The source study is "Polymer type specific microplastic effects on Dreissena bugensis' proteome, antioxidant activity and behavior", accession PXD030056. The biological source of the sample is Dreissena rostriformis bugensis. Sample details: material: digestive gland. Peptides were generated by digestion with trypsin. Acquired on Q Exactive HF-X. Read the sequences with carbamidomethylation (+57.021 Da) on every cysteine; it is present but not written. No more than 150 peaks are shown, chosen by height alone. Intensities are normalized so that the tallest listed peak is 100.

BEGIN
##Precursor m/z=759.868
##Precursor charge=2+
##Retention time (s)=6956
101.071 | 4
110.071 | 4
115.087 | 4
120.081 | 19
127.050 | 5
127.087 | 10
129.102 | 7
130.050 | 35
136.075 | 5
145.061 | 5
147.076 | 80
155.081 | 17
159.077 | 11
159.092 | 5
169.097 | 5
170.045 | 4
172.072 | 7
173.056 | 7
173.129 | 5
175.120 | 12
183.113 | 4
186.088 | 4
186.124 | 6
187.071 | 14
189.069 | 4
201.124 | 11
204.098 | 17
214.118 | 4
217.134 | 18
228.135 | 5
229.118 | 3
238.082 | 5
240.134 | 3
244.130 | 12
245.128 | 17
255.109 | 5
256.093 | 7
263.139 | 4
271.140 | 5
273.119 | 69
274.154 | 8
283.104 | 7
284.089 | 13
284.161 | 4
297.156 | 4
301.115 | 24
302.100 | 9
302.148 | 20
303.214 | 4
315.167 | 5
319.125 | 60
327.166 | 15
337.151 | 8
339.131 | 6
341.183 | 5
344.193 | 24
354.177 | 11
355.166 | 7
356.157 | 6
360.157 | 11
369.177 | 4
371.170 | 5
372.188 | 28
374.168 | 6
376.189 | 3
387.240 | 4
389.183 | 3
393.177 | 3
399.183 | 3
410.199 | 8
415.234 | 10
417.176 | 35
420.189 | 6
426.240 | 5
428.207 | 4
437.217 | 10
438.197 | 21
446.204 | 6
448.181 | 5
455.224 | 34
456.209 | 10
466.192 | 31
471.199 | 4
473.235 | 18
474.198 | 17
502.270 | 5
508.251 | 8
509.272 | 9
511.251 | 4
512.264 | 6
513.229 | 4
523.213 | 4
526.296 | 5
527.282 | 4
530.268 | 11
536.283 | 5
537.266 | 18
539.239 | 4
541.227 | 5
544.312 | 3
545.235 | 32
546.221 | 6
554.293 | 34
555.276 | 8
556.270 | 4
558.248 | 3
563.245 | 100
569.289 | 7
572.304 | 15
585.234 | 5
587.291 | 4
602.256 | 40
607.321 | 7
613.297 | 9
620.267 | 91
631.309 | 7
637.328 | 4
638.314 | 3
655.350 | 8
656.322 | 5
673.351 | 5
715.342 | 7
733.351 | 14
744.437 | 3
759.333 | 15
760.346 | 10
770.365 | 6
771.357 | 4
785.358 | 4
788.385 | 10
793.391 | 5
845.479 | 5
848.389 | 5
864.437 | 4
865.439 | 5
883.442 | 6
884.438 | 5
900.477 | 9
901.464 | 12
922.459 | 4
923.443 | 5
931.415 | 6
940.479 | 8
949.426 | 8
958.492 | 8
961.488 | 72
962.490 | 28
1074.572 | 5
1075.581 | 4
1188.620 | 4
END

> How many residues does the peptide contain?
Peptide length = 14 residues.

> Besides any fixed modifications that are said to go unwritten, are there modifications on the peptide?
The answer is no.

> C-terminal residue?
R, that is, arginine.

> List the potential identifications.
GEGSNLPAWVAFDR (very strong, 99%)

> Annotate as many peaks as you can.
120.081 = immonium F, 159.077 = a_2, 159.092 = immonium W, 175.120 = y_1, 187.071 = b_2, 273.119 = y_2-NH3, 420.189 = y_3-NH3, 437.217 = y_3, 508.251 = y_4, 541.227 = b_6-NH3, 558.248 = b_6, 607.321 = y_5, 793.391 = y_6, 864.437 = y_7, 961.488 = y_8, 962.490 = y_8 M+1, 1074.572 = y_9, 1075.581 = y_9 M+1, 1188.620 = y_10

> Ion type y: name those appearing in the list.
y1, y3, y4, y5, y6, y7, y8, y9 and y10.

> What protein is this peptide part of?
DM10 domain-containing protein (DPMN_022667, A0A9D4NPP2, Dreissena polymorpha), residues 30 to 43.